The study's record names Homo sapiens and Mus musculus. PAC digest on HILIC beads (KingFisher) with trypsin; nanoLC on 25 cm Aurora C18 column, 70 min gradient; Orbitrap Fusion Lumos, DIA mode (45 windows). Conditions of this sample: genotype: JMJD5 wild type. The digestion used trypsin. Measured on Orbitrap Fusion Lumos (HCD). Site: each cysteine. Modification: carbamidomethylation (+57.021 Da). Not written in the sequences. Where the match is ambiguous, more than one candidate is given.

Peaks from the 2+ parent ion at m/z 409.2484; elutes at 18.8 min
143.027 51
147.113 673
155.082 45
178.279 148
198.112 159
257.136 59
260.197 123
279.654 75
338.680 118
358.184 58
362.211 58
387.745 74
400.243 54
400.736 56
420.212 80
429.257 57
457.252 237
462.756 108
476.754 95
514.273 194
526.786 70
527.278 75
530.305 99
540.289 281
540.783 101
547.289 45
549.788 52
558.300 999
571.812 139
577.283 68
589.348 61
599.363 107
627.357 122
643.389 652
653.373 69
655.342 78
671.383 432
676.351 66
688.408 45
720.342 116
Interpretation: SNRVTLK (55%) or anything else (45%)
Precursor neutral mass: 816.482 Da
Fragment assignments:
143.027 51 ?
147.113 673 y1
155.082 45 ?
178.279 148 ?
198.112 159 ?
257.136 59 ?
260.197 123 y2
279.654 75 b5^2
338.680 118 ?
358.184 58 b3
362.211 58 ?
387.745 74 ?
400.243 54 parent-18^2
400.736 56 parent-17^2
420.212 80 ?
429.257 57 a4
457.252 237 b4
462.756 108 ?
476.754 95 ?
514.273 194 ?
526.786 70 ?
527.278 75 ?
530.305 99 a5
540.289 281 b5-18
540.783 101 ?
547.289 45 ?
549.788 52 ?
558.300 999 b5
571.812 139 ?
577.283 68 ?
589.348 61 ?
599.363 107 ?
627.357 122 ?
643.389 652 a6
653.373 69 b6-18
655.342 78 ?
671.383 432 b6
676.351 66 ?
688.408 45 ?
720.342 116 ?